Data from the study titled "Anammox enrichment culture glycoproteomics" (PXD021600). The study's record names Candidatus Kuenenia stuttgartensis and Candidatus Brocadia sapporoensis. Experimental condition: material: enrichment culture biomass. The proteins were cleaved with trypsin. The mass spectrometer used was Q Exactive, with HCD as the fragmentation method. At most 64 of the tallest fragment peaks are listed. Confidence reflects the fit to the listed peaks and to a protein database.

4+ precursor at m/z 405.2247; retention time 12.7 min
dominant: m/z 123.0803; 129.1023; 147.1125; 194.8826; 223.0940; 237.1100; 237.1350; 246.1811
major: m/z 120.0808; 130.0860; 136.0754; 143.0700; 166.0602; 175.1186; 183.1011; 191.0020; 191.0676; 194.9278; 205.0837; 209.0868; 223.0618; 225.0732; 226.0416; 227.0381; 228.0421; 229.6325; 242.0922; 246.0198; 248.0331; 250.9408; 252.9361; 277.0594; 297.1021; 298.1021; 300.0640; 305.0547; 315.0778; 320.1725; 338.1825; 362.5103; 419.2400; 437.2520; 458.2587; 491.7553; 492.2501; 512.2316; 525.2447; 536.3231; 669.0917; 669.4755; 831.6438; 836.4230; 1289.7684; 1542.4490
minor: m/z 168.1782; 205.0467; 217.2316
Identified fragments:
- 147.1125: y1 +K
- 246.1811: y2 +V
- 458.2587: y4 +PD
- 229.6325: y4^2
- 491.7553: y9^2
- 237.1350: b2 +VH
- 338.1825: b3 +T
- 437.2520: b4 +V
- 536.3231: b5 +V
- 129.1023: y1-H2O
- 130.0860: y1-NH3
- 320.1725: b3-H2O
- 419.2400: b4-H2O
Possible identities:
#1 VHTVVVSTQHAPDVK selected as M+1, probability 99%
Modifications: none; Formula: C71H117N21O22; Explained intensity: 34%; Protein: S-adenosylmethionine synthase (metK, A0A1V6M3C9); Order not fixed by the main ion series: V1-H2, S7-A11, P12-D13